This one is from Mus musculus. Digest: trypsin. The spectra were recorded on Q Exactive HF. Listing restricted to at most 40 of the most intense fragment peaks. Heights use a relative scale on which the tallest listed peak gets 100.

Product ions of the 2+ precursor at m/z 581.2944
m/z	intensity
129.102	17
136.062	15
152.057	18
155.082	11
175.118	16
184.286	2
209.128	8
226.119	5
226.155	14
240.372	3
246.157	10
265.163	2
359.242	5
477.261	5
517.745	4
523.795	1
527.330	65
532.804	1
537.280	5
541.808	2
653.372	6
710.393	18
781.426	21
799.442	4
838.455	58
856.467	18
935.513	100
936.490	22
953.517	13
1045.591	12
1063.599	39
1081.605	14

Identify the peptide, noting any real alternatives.
KPGAGGS(+79.97)PALAR
Confidence in the match: 99%

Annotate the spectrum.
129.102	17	?
136.062	15	?
152.057	18	?
155.082	11	internal-PG
175.118	16	y1
184.286	2	?
209.128	8	b2-NH3
226.119	5	b6-NH3^2
226.155	14	b2
240.372	3	?
246.157	10	y2
265.163	2	b3-H2O
359.242	5	y3
477.261	5	?
517.745	4	?
523.795	1	?
527.330	65	y5
532.804	1	?
537.280	5	b7-H3PO4
541.808	2	?
653.372	6	y7-H3PO4
710.393	18	y8-H3PO4
781.426	21	y9-H3PO4
799.442	4	?
838.455	58	y10-H3PO4
856.467	18	?
935.513	100	y11-H3PO4
936.490	22	?
953.517	13	?
1045.591	12	?
1063.599	39	?
1081.605	14	?

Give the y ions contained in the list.
y1, y2, y3 and y5.